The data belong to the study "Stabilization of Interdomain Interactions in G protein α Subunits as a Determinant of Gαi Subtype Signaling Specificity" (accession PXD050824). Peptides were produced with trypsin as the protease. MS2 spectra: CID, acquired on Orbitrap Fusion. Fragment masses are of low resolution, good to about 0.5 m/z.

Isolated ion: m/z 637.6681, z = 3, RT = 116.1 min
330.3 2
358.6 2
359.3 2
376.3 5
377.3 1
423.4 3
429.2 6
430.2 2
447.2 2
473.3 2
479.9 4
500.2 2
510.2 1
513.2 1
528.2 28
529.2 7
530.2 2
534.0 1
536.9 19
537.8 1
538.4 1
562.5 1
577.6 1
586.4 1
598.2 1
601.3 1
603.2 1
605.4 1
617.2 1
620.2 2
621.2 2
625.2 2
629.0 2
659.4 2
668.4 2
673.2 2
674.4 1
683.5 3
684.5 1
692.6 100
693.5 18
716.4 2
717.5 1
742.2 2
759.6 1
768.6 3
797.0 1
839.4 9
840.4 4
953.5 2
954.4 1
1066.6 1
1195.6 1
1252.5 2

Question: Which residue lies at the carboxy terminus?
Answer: Lysine, i.e. K.

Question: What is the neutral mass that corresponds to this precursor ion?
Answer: It comes to 1909.982 Da, via (m/z − 1.00728) × 3.

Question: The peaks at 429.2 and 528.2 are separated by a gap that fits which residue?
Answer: That is a gap of 99.0, so it matches valine (V) (residue mass 99.1).

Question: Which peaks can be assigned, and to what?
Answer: y11 2+ 692.6, b5 528.2, y8 2+ 536.9, b8 839.4, b5 M+1 529.2, b4 429.2, y1 376.3, y7 2+ 479.9, b8 M+1 840.4, y11-H2O 2+ 683.5, b15 2+ 768.6, y6 2+ 423.4, y5 2+ 358.6, a5 500.2, y4 659.4, y5 716.4, b4 M+1 430.2, y1 M+1 377.3, y5 M+1 717.5

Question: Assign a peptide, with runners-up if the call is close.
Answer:
1) VDVDVPDVNIEGPDAK(+229.16): 99%

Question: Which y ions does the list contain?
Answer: y1, y4, y5, y6, y7, y8 and y11.